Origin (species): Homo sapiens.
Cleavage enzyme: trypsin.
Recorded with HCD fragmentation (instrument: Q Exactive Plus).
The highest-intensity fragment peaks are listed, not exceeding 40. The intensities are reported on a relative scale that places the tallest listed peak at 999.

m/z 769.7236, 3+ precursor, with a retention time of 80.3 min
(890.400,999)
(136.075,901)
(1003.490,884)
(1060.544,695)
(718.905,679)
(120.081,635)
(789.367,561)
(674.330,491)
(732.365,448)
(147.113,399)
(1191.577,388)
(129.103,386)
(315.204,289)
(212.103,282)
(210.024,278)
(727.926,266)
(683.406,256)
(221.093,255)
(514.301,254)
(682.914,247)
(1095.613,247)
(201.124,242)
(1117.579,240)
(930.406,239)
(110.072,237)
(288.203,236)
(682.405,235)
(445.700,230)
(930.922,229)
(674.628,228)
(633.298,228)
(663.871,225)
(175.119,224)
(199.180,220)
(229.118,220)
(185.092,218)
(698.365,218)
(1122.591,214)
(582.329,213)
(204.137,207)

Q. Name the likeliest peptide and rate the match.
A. FHAIITTFEMILTDC[Carbamidomethyl]PELR
Conf.: 0.99

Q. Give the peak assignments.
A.
imm H	110.072
imm F	120.081
y1	175.119
y2	288.203
y7++	445.700
y4	514.301
b5	582.329
y5	674.330
y6	789.367
y7	890.400
y8	1003.490
b9	1060.544
b10	1191.577

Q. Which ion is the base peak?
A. m/z 890.400 corresponds to y7, i.e. the last 7 residues (TDCPELR), charge 1+.

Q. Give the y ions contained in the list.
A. y1, y2, y4, y5, y6, y7 and y8.